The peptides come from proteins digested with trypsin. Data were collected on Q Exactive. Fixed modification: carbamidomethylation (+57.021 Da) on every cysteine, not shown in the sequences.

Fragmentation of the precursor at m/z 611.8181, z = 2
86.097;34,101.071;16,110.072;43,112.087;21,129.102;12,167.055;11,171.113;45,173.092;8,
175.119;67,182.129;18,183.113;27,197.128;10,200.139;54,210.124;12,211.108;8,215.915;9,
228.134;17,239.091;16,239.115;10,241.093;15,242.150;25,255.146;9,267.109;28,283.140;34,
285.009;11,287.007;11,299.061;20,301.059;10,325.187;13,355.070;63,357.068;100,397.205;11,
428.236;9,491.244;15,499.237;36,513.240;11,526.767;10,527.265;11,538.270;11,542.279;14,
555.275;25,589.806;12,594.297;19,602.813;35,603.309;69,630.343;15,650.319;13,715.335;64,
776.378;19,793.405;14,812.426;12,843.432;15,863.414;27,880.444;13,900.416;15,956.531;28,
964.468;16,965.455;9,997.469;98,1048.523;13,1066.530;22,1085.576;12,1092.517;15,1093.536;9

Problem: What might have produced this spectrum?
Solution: LGATSYANGGRR [99%]

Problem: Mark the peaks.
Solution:
86.097  imm. L/I
112.087  imm. R-17
171.113  b_2
175.119  y_1
242.150  b_3
325.187  b_4-18
397.205  y_7^2
428.236  y_4-17
491.244  y_9^2
526.767  y_10^2
527.265  y_10^2 iso1
542.279  y_5-17
555.275  y_11^2
602.813  precursor-18^2
603.309  precursor-17^2
630.343  y_6
776.378  y_7-17
793.405  y_7
863.414  y_8-17
880.444  y_8
964.468  y_9-17
1048.523  b_11
1092.517  y_11-17

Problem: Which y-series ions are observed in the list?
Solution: y1, y6, y7, y8, y9, y10 and y11.

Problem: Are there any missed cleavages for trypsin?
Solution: Cleavage was missed after R11, for a total of 1.

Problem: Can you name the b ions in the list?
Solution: b2, b3 and b11.

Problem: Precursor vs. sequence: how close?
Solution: Referenced to the computed m/z of 611.8180, the error is +0.2 ppm.